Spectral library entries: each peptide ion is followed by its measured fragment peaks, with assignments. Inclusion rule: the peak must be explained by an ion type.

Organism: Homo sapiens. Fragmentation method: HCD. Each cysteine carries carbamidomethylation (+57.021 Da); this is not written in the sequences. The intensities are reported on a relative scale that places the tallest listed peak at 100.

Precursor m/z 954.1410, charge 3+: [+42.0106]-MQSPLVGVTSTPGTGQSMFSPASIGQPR
- 859.422 : 100 "y17^2"
- 825.461 : 92 "y8"
- 599.289 : 48 "b5"
- 389.151 : 47 "b3"
- 302.118 : 46 "b2"
- 912.491 : 46 "y9"
- 1059.560 : 46 "y10"
- 457.253 : 45 "y4"
- 272.173 : 35 "y2"
- 698.360 : 31 "b6"
- 1277.641 : 22 "y12"
- 371.140 : 22 "b3-H2O"
- 486.205 : 20 "b4"
- 1190.605 : 19 "y11"
- 468.194 : 19 "b4-H2O"
- 174.060 : 16 "b1"
- 850.921 : 15 "y17-NH3^2"
- 310.214 : 15 "int(PLV)"
- 441.212 : 15 "int(PGTGQ)"
- 570.341 : 13 "y5"
- 850.421 : 12 "y17-H2O^2"
- 657.370 : 12 "y6"
- 1717.833 : 12 "y17"
- 854.442 : 11 "b8"
- 755.370 : 10 "b7"
- 413.235 : 7 "y8^2"
- 211.146 : 7 "int(PL)"
- 909.951 : 7 "y18^2"
- 361.156 : 7 "a3"
- 581.276 : 6 "b5-H2O"
- 216.099 : 6 "int(QS)"
- 146.065 : 6 "a1"
- 466.307 : 5 "int(PLVGV)"
- 400.231 : 5 "y3"
- 1462.715 : 5 "y14"
- 1279.636 : 5 "b13-H2O"
- 183.150 : 5 "int(PL-CO)"
- 367.234 : 5 "int(PLVG)"
- 298.179 : 5 "int(SPL)"
- 528.242 : 4 "int(PGTGQS)"
- 198.088 : 4 "int(QS-H2O)"
- 255.148 : 3 "y2-NH3"
Est. probability: 99%

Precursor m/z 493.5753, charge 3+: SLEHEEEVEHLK
- 173.128 : 100 "a2"
- 147.113 : 49 "y1"
- 129.102 : 42 "y1-H2O"
- 630.796 : 33 "y10-H2O^2"
- 110.072 : 30 "Imm-H"
- 102.055 : 29 "Imm-E"
- 639.803 : 24 "y10^2"
- 575.282 : 23 "y9^2"
- 130.086 : 22 "y1-NH3"
- 267.109 : 20 "int(EH)"
- 201.123 : 17 "b2"
- 854.350 : 17 "b7"
- 249.098 : 16 "int(EH-H2O)"
- 754.404 : 14 "y6"
- 1012.494 : 14 "y8"
- 526.303 : 14 "y4"
- 397.254 : 10 "y3"
- 260.197 : 10 "y2"
- 625.372 : 10 "y5"
- 696.343 : 10 "y11^2"
- 215.138 : 8 "int(LE-CO)"
- 596.266 : 7 "b5"
- 725.308 : 7 "b6"
- 251.150 : 6 "int(HL)"
- 487.908 : 6 "p-NH3^3"
- 396.150 : 6 "int(EHE)"
- 883.461 : 5 "y7"
- 380.194 : 5 "int(LEH)"
- 243.134 : 3 "int(LE)"
- 994.484 : 3 "y8-H2O"
- 225.123 : 3 "int(LE-H2O)"
- 378.140 : 3 "int(EHE-H2O)"
- 610.261 : 3 "b10^2"
Est. probability: 99%